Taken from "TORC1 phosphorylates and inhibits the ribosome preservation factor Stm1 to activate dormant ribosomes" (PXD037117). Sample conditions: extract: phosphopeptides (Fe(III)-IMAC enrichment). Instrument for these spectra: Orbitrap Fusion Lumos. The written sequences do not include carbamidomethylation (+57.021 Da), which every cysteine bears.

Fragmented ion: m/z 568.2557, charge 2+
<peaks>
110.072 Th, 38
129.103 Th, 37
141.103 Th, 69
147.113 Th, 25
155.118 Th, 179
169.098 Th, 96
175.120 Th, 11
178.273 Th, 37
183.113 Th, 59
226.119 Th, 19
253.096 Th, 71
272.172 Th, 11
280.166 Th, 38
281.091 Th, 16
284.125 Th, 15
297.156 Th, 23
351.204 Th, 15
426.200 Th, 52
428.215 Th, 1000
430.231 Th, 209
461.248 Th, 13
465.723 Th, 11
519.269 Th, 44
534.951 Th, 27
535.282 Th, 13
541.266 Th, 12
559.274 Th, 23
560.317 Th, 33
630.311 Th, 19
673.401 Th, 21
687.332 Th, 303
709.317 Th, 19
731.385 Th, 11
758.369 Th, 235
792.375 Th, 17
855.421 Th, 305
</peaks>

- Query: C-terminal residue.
  Lysine, written K.

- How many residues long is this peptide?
  11 residues in total.

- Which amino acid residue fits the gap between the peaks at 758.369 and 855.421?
  They sit 97.052 apart, and that matches proline (P) (residue mass 97.053).

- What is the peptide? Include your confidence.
  1. S(ph)IPAGAEPGEK - 99%

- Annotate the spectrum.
  * 129.103 = y1-H2O
* 141.103 = internal PA-CO
* 147.113 = y1
* 169.098 = internal PA
* 183.113 = b2-H3PO4
* 226.119 = internal PAG
* 253.096 = a2
* 280.166 = b3-H3PO4
* 281.091 = b2
* 284.125 = internal EPG
* 297.156 = internal PAGA
* 351.204 = b4-H3PO4
* 426.200 = internal PAGAE
* 428.215 = y9++
* 430.231 = y4
* 519.269 = p-H3PO4++
* 541.266 = y5-H2O
* 559.274 = y5
* 630.311 = y6
* 687.332 = y7
* 758.369 = y8
* 855.421 = y9

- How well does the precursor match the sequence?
  Expected m/z 568.2552; deviation +0.9 ppm.

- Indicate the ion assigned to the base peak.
  The signal at m/z 428.215 corresponds to y9++, namely the last 9 residues (PAGAEPGEK), charge 2+.

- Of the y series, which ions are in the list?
  y1, y4, y5, y6, y7, y8 and y9.

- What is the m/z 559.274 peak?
  Ion y5 is the peak at m/z 559.274: the last 5 residues (EPGEK), charge 1+.